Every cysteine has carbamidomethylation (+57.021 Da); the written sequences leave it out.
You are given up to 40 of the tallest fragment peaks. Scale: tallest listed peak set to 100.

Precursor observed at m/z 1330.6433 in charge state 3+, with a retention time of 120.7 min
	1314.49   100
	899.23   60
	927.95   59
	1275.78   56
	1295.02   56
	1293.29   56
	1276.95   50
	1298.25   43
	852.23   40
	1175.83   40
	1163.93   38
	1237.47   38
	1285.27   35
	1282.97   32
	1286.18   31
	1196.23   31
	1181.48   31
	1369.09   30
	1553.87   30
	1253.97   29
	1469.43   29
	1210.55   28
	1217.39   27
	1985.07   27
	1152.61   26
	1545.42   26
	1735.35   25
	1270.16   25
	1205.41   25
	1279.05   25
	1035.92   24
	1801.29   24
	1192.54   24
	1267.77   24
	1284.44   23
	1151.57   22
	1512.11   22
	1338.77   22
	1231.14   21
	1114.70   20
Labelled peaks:
1151.57 → y9+
1210.55 → b24++
1267.77 → b25++
1314.49 → y10+
1338.77 → b27++
1553.87 → y13-H2O+
1801.29 → b34++
Ranked matches: {"VFIIETMGGYCGYLATMAGLAAGADAAYIFEEPFTIR": "low"}

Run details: Enzymatic digestion was performed using trypsin. Peptides were fragmented with CID. Fragment tolerance: 0.5 m/z.